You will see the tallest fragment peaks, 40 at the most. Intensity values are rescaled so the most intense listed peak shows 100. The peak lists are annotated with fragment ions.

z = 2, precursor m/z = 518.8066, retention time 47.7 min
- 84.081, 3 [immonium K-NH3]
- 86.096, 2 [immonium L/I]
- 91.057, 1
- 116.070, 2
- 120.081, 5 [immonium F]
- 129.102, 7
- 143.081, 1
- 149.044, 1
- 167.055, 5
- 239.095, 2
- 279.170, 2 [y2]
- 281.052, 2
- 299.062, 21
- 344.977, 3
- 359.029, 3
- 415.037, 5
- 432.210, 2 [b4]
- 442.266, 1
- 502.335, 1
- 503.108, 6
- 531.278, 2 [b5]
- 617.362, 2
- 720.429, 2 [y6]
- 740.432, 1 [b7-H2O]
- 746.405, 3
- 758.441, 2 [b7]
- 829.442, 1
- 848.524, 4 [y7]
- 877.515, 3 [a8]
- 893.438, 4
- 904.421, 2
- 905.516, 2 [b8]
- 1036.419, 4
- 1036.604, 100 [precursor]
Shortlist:
1. STKDVKVFL (90%)
Mods: none; Theoretical neutral mass: 1035.5964 Da; Bond coverage: 6 of 8
Likely interfering peptide: AAM(+15.99)EDLTRL [z=2] - 143.081 = b2, 502.335 = y4, 617.362 = y5, 746.405 = y6, 893.438 = y7, 904.421 = b8

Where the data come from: Sample organism: Homo sapiens. Sample conditions: run type: fraction series; strain: SK-N-MC expressing HLA-A*02:01; material: cells; health: Ewing sarcoma; treatment: untreated; extract: HLA class I peptides (bb7.2 immunoprecipitation); fraction: 1. No digest: the peptides were measured without adding a protease. Source instrument: Orbitrap Fusion.